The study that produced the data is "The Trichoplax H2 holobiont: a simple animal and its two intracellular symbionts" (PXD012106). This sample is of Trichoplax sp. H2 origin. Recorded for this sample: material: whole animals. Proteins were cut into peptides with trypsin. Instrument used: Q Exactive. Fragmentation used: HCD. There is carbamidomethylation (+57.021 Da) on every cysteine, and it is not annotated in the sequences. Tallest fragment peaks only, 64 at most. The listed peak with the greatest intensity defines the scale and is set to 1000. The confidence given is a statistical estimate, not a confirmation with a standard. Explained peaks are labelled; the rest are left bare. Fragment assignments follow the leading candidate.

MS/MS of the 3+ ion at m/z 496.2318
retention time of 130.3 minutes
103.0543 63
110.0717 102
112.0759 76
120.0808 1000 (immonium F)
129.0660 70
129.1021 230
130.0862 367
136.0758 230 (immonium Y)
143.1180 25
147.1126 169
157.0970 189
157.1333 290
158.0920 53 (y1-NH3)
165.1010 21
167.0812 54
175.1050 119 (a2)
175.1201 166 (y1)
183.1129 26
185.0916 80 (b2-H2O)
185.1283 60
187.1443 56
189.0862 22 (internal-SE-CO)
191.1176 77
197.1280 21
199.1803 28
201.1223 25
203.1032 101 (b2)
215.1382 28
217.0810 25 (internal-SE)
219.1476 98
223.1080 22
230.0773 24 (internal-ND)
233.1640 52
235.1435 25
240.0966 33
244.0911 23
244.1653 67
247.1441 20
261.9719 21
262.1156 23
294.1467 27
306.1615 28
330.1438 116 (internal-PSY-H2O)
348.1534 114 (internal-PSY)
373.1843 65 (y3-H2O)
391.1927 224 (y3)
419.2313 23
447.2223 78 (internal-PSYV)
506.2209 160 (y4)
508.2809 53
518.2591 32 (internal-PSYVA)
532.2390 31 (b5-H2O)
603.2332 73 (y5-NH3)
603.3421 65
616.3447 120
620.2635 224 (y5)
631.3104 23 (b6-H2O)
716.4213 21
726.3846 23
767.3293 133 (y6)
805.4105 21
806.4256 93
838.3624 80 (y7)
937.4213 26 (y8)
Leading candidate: TTPSYVAFNDSER, high, 99%
Formula: C64H95N17O24 | Theoretical neutral mass: 1485.6736 Da | Backbone bonds with an ion: 8 of 12 | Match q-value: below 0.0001 | Measured neutral mass: 1485.674 Da